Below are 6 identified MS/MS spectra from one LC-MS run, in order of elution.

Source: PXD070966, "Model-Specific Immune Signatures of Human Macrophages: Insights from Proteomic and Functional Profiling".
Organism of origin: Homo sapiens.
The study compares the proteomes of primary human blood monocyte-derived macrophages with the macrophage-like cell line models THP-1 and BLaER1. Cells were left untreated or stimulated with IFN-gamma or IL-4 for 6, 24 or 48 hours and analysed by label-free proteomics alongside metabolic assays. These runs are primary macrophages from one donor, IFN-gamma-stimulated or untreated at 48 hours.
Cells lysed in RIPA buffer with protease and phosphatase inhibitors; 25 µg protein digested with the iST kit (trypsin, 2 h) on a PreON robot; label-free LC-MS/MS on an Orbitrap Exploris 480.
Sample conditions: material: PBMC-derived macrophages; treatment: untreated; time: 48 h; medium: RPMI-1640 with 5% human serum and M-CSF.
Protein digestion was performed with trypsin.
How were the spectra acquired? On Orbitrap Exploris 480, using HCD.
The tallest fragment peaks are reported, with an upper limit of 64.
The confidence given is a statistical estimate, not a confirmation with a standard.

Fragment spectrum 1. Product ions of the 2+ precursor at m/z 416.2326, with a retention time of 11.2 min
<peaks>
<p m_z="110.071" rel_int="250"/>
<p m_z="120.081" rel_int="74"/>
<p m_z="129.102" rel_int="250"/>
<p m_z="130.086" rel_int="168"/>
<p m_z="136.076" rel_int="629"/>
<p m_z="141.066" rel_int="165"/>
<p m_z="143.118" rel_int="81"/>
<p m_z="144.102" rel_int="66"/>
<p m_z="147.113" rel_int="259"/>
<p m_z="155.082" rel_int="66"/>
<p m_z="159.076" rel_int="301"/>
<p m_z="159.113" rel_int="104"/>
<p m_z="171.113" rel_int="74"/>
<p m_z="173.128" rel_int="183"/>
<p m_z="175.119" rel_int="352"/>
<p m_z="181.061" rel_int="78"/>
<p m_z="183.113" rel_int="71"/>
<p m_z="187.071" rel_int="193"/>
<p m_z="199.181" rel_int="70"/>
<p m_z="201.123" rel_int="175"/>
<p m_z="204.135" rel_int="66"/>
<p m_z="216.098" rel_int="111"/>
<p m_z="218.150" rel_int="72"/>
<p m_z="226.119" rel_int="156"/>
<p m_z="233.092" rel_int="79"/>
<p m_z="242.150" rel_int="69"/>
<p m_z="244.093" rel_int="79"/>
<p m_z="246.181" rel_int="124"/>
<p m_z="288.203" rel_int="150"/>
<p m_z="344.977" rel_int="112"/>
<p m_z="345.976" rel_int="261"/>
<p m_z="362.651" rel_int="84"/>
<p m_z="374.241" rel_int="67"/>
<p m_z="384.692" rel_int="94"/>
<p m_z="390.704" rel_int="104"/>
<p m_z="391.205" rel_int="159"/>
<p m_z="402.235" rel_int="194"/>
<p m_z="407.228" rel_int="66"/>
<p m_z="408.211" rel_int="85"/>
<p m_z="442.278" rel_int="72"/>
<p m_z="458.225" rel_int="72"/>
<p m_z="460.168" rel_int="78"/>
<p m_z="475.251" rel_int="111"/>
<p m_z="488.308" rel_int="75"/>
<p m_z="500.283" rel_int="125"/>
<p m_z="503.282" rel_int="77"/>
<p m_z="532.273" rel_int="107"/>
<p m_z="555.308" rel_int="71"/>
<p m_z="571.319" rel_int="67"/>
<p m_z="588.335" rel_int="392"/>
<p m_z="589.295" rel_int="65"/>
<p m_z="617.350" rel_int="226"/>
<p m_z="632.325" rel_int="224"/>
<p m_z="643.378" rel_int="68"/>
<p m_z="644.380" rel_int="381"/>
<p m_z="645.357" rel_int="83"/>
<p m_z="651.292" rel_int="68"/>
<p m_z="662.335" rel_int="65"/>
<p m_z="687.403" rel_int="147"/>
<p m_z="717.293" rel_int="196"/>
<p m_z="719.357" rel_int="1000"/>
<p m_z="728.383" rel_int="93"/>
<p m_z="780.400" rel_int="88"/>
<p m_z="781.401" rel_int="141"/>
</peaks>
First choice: GSVLQEAK
Chance of being right: 0.90
Alternative assignments: none close
Modified residues: none
Cleavages seen: 5 of 7
Marked peaks: 129.102 [y1-18], 130.086 [y1-17], 147.113 [y1], 201.123 [y2-17], 218.150 [y2], 226.119 [b3-18], 407.228 [prec-18^2], 458.225 [y4-17], 475.251 [y4], 588.335 [y5], 687.403 [y6]

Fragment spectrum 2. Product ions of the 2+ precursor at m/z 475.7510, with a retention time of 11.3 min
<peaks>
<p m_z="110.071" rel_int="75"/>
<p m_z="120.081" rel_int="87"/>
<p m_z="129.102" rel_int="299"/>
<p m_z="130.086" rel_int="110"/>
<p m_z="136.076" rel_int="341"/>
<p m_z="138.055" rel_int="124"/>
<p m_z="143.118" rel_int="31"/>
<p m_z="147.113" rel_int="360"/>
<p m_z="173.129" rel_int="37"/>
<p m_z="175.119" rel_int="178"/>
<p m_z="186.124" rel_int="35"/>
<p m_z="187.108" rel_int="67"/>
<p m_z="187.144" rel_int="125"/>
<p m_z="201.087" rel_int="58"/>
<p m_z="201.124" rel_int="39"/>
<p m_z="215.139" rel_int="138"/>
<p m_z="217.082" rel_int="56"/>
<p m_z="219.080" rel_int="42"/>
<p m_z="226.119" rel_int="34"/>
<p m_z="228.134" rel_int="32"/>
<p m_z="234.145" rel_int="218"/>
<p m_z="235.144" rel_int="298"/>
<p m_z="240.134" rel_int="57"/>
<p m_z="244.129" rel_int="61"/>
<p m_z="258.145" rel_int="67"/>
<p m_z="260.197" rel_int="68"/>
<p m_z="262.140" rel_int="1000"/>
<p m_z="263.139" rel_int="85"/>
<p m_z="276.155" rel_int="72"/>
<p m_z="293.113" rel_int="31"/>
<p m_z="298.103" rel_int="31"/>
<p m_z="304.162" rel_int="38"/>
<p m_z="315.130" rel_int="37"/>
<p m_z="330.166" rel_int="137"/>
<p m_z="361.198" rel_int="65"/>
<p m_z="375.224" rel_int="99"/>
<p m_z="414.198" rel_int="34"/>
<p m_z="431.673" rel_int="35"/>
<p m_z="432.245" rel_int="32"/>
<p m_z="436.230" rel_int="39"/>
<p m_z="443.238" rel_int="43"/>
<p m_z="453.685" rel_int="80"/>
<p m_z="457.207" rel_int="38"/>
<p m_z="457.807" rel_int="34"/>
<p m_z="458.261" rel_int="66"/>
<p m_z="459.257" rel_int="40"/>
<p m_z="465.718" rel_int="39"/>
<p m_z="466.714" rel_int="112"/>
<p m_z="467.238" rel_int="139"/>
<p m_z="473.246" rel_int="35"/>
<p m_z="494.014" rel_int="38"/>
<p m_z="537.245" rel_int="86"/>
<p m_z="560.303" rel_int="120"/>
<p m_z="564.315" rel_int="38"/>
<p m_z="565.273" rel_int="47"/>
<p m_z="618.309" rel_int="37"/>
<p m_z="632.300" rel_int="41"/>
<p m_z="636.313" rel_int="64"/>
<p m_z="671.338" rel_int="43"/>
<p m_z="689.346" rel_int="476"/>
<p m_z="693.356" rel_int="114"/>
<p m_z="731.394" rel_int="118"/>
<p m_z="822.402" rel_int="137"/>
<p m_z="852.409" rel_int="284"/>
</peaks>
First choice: KEEFIER
Chance of being right: 0.90
Alternative assignments: none close
Modified residues: none
Cleavages seen: 5 of 6
Marked peaks: 120.081 [Imm-F], 175.119 [y1], 240.134 [b2-18], 258.145 [b2], 304.162 [y2], 467.238 [prec-17^2], 564.315 [y4], 693.356 [y5], 822.402 [y6]
Probable second peptide in the scan: VYEANVEK (2+), giving 147.113 [y1], 263.139 [b2], 276.155 [y2], 375.224 [y3], 560.303 [y5], 689.346 [y6], 852.409 [y7]

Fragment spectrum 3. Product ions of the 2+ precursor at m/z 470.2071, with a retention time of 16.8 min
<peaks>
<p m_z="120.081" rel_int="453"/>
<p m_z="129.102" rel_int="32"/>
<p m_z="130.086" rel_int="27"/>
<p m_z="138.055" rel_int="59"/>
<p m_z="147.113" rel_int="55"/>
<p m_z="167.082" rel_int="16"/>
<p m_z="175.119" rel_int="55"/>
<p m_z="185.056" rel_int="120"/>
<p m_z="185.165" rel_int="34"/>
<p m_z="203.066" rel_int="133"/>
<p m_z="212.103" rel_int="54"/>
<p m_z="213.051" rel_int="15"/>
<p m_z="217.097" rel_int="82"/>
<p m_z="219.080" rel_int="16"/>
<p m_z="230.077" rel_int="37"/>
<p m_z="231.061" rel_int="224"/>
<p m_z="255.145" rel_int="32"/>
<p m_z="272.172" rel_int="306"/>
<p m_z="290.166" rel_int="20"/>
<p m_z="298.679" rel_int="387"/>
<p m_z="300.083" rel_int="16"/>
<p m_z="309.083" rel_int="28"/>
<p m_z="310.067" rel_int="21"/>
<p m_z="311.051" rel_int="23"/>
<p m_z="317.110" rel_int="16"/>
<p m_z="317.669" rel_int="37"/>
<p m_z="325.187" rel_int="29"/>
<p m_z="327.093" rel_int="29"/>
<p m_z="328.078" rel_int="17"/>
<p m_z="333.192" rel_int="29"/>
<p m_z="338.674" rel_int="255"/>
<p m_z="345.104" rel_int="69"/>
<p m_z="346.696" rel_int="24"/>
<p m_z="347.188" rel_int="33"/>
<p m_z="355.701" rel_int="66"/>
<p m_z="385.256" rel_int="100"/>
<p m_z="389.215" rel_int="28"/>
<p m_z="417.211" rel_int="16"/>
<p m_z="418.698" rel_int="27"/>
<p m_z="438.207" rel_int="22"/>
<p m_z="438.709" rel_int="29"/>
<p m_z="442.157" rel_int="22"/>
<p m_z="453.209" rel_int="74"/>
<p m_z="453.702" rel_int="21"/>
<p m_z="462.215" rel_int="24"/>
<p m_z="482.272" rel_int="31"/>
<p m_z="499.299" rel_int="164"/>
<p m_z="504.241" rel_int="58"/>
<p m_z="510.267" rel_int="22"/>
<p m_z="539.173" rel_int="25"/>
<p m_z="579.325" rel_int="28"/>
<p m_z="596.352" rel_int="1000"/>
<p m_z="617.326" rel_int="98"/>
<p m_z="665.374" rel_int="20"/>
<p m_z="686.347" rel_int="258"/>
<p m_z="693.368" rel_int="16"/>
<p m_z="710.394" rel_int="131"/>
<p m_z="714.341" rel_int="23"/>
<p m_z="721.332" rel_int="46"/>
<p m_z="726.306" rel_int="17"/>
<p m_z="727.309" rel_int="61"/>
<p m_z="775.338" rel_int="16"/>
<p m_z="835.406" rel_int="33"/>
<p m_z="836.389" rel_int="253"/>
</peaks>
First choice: AM(+15.99)EC(+57.02)VWK
Chance of being right: 0.90
Alternative assignments: none close
Modified residues: oxidation on M2 and carbamidomethylation on C4
Cleavages seen: 3 of 6
Marked peaks: 129.102 [y1-18], 130.086 [y1-17], 147.113 [y1], 219.080 [b2], 333.192 [y2], 438.207 [prec-64^2], 721.332 [y5]
Probable second peptide in the scan: DDNPNLPR (2+), giving 175.119 [y1], 231.061 [b2], 272.172 [y2], 345.104 [b3], 385.256 [y3], 442.157 [b4], 499.299 [y4], 596.352 [y5], 710.394 [y6]

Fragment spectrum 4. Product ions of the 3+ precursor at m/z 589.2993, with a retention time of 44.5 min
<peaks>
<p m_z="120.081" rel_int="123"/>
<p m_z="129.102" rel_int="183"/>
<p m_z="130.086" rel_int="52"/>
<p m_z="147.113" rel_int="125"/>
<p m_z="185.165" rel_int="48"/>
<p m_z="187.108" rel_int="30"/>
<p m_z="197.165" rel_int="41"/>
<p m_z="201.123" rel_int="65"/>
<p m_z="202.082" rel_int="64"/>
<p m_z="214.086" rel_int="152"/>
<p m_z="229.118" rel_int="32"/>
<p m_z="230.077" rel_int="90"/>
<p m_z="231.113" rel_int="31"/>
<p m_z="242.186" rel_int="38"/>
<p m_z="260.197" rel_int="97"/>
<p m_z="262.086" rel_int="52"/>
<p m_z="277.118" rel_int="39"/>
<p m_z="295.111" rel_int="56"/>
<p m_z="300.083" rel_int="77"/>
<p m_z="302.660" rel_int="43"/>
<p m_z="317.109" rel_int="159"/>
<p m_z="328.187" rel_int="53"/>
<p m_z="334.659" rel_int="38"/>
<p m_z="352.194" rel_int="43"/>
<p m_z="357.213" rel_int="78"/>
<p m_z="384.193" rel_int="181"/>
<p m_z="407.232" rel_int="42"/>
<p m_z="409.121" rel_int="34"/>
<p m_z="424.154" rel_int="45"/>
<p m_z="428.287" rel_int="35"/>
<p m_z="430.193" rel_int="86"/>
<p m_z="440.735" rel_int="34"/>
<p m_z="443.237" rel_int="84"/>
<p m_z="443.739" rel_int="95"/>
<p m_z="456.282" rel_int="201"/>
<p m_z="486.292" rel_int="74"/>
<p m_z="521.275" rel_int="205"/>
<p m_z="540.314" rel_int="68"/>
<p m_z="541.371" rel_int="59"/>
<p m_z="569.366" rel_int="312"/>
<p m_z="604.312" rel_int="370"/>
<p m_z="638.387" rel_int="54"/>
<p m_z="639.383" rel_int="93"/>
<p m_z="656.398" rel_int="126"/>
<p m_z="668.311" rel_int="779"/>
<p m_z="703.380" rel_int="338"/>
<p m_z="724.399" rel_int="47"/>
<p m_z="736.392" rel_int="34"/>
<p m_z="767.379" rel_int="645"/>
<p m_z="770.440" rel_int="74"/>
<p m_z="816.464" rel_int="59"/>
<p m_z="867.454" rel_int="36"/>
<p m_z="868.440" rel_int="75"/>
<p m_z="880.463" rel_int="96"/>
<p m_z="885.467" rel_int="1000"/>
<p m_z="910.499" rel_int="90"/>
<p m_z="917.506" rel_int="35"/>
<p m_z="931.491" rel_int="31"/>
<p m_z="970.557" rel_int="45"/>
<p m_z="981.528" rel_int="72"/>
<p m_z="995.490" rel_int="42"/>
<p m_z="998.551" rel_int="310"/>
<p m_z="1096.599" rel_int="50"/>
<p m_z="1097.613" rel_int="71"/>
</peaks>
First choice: FM(+15.99)EFVSVSVTHPELK
Chance of being right: 0.90
Alternative assignments: none close
Modified residues: oxidation on M2
Cleavages seen: 8 of 14
Marked peaks: 120.081 [Imm-F], 129.102 [y1-18], 130.086 [y1-17], 147.113 [y1], 231.113 [b2-64], 260.197 [y2], 295.111 [b2], 424.154 [b3], 486.292 [y4], 724.399 [y6], 736.392 [y13^2], 910.499 [y8], 1096.599 [y10]
Probable second peptide in the scan: KLDVLSNDLVM(+15.99)NM(+15.99)LK (3+), giving 242.186 [b2], 357.213 [b3], 407.232 [y3], 456.282 [b4], 521.275 [y4], 569.366 [b5], 656.398 [b6], 668.311 [y5], 767.379 [y6], 770.440 [b7], 880.463 [y7], 885.467 [b8], 995.490 [y8], 998.551 [b9], 1097.613 [b10]

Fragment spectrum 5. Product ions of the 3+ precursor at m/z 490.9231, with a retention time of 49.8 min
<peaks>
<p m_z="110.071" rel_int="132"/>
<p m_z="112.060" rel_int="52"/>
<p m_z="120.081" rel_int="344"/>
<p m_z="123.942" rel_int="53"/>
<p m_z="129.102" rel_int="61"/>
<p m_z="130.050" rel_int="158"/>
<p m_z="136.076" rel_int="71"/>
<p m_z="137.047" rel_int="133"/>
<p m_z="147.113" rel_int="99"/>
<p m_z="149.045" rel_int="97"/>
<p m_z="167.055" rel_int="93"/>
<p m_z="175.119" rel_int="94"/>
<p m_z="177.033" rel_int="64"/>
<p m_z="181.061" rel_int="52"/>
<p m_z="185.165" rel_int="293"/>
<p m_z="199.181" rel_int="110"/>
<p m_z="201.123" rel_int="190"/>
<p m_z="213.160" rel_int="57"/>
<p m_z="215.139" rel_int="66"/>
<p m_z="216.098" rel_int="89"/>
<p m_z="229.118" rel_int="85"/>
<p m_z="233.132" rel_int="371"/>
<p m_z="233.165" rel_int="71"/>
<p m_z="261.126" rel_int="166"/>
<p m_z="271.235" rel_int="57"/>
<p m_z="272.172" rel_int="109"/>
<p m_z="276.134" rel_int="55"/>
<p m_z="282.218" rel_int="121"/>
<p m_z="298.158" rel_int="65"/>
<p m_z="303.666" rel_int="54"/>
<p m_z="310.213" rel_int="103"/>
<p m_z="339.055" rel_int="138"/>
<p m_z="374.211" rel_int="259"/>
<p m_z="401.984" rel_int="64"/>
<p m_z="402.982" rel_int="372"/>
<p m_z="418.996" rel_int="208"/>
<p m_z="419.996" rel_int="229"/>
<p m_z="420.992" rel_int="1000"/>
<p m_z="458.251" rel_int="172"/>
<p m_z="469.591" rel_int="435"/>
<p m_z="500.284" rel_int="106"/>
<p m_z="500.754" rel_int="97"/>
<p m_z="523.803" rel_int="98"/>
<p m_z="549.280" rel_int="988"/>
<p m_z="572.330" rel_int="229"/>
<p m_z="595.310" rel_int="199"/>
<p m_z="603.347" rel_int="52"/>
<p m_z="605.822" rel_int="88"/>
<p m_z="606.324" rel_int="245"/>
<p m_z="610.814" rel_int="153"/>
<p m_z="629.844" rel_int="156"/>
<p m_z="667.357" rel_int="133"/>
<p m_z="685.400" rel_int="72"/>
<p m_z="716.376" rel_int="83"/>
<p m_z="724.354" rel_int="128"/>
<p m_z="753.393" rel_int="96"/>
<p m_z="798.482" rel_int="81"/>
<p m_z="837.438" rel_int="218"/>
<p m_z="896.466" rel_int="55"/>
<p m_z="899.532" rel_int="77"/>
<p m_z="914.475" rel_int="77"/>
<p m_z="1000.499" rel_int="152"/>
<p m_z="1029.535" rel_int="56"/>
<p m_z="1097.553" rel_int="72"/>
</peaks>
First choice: M(+15.99)LIPYIEHWPR
Chance of being right: 0.99
Alternative assignments: none close
Modified residues: oxidation on M1
Cleavages seen: 9 of 10
Marked peaks: 110.071 [Imm-H], 136.076 [Imm-Y], 175.119 [y1], 233.132 [a2], 261.126 [b2], 272.172 [y2], 298.158 [y4^2], 310.213 [b3-64], 374.211 [b3], 458.251 [y3], 469.591 [prec-64^3], 500.754 [y7^2], 549.280 [y8^2], 595.310 [y4], 605.822 [y9^2], 724.354 [y5], 837.438 [y6], 1000.499 [y7], 1097.553 [y8]

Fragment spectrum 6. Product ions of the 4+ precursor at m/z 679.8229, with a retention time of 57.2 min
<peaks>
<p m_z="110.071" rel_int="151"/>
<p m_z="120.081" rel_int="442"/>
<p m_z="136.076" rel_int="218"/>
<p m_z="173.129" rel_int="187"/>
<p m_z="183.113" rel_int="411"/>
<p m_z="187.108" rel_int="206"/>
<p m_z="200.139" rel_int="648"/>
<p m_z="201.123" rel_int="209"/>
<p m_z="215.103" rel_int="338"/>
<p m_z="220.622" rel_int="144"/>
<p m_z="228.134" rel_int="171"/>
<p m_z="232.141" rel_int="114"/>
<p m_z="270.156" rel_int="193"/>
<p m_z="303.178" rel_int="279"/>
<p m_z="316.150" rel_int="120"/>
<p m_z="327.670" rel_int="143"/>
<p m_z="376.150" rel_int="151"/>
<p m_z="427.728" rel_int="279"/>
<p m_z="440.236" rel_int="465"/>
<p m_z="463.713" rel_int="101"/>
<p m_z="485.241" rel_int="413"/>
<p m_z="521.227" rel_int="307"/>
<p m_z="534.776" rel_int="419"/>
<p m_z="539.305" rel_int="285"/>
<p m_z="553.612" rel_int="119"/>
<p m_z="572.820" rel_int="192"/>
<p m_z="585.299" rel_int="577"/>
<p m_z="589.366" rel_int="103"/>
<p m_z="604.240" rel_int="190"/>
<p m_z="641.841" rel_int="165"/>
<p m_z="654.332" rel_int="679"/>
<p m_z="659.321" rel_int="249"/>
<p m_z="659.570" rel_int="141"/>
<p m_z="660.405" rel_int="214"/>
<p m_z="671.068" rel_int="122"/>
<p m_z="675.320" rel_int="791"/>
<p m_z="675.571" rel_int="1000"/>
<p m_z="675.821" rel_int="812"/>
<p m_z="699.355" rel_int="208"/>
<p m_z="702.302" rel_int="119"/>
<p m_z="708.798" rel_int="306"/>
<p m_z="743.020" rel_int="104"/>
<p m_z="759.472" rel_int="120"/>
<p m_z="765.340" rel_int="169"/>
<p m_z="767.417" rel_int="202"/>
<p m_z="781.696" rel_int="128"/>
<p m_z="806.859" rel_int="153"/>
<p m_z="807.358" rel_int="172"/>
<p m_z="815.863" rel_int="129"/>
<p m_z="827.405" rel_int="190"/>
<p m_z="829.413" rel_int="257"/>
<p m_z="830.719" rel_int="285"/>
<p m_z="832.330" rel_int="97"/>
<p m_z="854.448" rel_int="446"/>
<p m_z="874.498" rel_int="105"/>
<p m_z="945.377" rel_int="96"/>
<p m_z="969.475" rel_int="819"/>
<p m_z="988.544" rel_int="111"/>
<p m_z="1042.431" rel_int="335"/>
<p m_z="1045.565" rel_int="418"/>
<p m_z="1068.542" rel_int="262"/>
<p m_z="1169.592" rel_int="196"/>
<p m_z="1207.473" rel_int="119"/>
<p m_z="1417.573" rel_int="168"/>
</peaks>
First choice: QVFDGLHM(+15.99)DPYDLTVDSLDVHAGR
Chance of being right: 0.99
Alternative assignments: none close
Modified residues: oxidation on M8
Cleavages seen: 15 of 23
Marked peaks: 110.071 [Imm-H], 120.081 [Imm-F], 136.076 [Imm-Y], 173.129 [internal-TV-28], 183.113 [internal-TV-18], 200.139 [a2], 201.123 [internal-TV], 220.622 [y4^2], 228.134 [b2], 232.141 [y2], 270.156 [y5^2], 303.178 [y3], 316.150 [internal-TVD], 327.670 [y6^2], 376.150 [internal-DPY], 427.728 [y8^2], 440.236 [y4], 463.713 [b8-18^2], 485.241 [y9^2], 521.227 [b9-18^2], 534.776 [y10^2], 539.305 [y5], 585.299 [y11^2], 641.841 [y12^2], 654.332 [y6], 675.320 [prec-18^4], 675.571 [prec-17^4], 675.821 [prec-17^4 M+1], 699.355 [y13^2], 708.798 [b12-18^2], 743.020 [y20^3], 765.340 [b13-18^2], 767.417 [y7], 815.863 [b14-18^2], 829.413 [y15^2], 854.448 [y8], 969.475 [y9], 1042.431 [b9-17], 1068.542 [y10], 1169.592 [y11], 1417.573 [b12-17]
Probable second peptide in the scan: DVVGNDVATILSR (2+), giving 215.103 [b2], 589.366 [y5], 660.405 [y6], 759.472 [y7], 874.498 [y8], 988.544 [y9], 1045.565 [y10]